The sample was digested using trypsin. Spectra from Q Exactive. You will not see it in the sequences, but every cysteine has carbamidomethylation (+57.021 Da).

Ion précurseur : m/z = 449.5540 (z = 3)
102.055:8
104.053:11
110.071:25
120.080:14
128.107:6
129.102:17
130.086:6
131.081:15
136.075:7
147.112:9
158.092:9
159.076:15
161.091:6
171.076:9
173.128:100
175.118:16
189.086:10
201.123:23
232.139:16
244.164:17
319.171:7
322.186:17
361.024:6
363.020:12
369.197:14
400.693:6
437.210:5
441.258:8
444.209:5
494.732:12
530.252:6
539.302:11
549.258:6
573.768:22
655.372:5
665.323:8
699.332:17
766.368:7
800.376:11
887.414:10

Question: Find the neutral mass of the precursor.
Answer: 1345.640 Da [(m/z − 1.00728) × 3].

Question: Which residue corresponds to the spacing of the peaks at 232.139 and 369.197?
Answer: Spacing 137.058 -> histidine (H), residue mass 137.059.

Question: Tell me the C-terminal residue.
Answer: Arginine, R.

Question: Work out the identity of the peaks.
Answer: 175.118 [y1 +R] | 232.139 [y2 +G] | 369.197 [y3 +H] | 539.302 [y5 +GL] | 699.332 [y6 +C] | 800.376 [y7 +T] | 400.693 [y7 2+] | 887.414 [y8 +S] | 444.209 [y8 2+] | 494.732 [y9 2+ +T] | 530.252 [y10 2+ +A] | 573.768 [y11 2+ +S] | 201.123 [b2 +SL] | 158.092 [y1-NH3] | 549.258 [b11-H2O 2+] | 173.128 [a2] | 131.081 [internal SA-CO] | 159.076 [internal SA] | 161.091 [internal TS-CO] | 171.076 [internal TS-H2O] | 189.086 [internal TS] | 110.071 [Imm-H]

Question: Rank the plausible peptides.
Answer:
- SLSATSTCGLHGR [firm, 99%]

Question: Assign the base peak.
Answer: Assignment for m/z 173.128: a2, i.e. the first 2 residues (SL), charge 1+, minus CO.

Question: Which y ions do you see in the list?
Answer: y1, y2, y3, y5, y6, y7, y8, y9, y10 and y11.

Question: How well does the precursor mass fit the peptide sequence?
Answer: The m/z calculates to 449.5542, so the error is -0.5 ppm.

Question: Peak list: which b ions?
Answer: b2.